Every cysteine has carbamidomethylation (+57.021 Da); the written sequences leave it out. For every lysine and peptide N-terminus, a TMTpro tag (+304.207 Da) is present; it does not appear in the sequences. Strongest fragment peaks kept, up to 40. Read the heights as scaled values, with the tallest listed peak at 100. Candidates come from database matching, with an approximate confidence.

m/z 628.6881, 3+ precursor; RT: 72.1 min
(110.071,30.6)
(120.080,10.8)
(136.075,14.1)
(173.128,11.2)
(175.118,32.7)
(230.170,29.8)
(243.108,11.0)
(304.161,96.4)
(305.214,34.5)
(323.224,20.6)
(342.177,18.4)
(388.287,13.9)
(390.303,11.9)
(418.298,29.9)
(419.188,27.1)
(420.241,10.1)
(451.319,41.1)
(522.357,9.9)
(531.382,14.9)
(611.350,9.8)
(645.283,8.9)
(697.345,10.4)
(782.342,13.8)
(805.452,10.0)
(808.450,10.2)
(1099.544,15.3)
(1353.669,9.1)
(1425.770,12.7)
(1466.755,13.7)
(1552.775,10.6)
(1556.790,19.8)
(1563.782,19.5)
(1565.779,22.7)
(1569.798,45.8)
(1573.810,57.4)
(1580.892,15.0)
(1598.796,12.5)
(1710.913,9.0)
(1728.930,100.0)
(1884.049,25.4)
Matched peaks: y1 +R at 175.118; y2 +E at 304.161; y3 +D at 419.188; y8 at 1353.669; y9 +I at 1466.755; b1 +I at 418.298; b2 +I at 531.382; b4 +CN at 805.452; b8 at 1580.892; a1 at 390.303; parent at 1884.049; cleaved tag at 305.214
Potential peptides:
- IICNLKDDER, probability 0.99
Modified residues: only the fixed ones
Chemical formula: C68[13C]14H140N18[15N]4O25S
Theoretical neutral mass: 1883.0432 Da
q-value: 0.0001
Neutral mass: 1883.042 Da
Order taken from the database: C3-N4, L5-D7

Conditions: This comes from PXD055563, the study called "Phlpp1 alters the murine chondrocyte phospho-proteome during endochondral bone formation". The sample was sourced from Mus musculus. Recorded for this sample: material: chondrocytes; extract: total protein (unenriched); fraction: 10. Proteins were subjected to digestion with trypsin. Instrument used: Orbitrap Fusion Lumos.